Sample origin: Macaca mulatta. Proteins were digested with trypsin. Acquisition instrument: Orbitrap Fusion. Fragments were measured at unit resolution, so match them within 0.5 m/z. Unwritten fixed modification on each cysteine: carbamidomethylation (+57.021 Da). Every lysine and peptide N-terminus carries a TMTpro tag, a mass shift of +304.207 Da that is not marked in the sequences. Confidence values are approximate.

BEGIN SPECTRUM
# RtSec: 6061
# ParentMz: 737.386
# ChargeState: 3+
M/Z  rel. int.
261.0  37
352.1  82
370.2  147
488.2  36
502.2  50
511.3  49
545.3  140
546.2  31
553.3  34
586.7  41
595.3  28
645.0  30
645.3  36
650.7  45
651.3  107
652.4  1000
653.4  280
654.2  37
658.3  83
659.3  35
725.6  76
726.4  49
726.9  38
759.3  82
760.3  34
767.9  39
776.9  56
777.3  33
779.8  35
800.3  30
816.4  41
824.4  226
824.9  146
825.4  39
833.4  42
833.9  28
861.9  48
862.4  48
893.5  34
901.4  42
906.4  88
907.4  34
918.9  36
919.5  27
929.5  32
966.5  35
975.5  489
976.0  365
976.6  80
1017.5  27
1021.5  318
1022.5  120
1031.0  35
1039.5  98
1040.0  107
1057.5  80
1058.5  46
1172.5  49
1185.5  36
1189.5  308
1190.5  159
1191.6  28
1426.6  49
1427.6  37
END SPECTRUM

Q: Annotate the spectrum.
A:
261.0	y2+
488.2	y4+
545.3	y5+
546.2	y5+ iso1
553.3	b2+
652.4	b3+
653.4	b3+ iso1
658.3	y6+
659.3	y6+ iso1
726.4	b11++
759.3	y7+
760.3	y7+ iso1
767.9	b12-H2O++
776.9	b12++
824.4	b13-H2O++
833.4	b13++
861.9	b14++
893.5	b6+
906.4	y8+
907.4	y8+ iso1
918.9	b15++
966.5	b16-H2O++
975.5	b16++
1021.5	b7+
1022.5	b7+ iso1
1040.0	b17++
1189.5	y11+
1190.5	y11+ iso1

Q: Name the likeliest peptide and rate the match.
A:
- TFVPGSQPGEFTLGNIQN (confidence 99%)

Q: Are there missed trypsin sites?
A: No missed cleavages.

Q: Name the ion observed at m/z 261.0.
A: At m/z 261.0 the ion is y2+, which denotes the last 2 residues (QN), charge 1+.

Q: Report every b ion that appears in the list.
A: b2, b3, b6, b7, b11, b12, b13, b14, b15, b16 and b17.